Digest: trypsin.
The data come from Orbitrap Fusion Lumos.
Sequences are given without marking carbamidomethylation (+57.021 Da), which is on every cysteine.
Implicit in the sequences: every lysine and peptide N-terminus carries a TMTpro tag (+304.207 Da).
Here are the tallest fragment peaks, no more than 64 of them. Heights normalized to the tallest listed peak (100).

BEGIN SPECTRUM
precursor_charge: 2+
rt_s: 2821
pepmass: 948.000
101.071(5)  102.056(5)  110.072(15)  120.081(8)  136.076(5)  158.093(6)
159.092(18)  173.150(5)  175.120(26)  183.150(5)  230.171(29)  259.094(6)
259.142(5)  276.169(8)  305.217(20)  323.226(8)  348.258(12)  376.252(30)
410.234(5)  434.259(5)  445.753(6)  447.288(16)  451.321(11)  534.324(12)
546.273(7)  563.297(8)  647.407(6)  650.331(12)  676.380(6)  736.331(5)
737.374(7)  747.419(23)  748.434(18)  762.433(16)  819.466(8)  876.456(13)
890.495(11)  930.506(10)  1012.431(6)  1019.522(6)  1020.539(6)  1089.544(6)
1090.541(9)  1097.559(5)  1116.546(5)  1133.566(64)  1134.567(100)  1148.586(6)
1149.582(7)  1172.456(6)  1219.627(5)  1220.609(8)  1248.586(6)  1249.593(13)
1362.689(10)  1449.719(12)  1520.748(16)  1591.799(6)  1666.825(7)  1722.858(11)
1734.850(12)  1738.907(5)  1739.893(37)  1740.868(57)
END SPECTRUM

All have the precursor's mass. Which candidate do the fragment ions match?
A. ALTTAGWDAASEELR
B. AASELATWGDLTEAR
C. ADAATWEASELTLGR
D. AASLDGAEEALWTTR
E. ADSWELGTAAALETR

The answer is D. Matching b and y ions: 2 for A, 4 for B, 3 for C, 18 for D and 3 for E.

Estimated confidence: 99%
Fragment matches: {"175.120": "y1", "276.169": "y2", "563.297": "y4", "676.380": "y5", "747.419": "y6", "876.456": "y7", "1133.566": "y10", "1248.586": "y11", "376.252": "b1", "447.288": "b2", "534.324": "b3", "647.407": "b4", "762.433": "b5", "819.466": "b6", "890.495": "b7", "1019.522": "b8", "1148.586": "b9", "1219.627": "b10", "158.093": "y1-NH3", "259.142": "y2-NH3", "546.273": "y4-NH3", "1116.546": "y10-NH3", "348.258": "a1", "102.056": "E immonium", "159.092": "W immonium", "305.217": "whole tag", "1149.582": "b9+i"}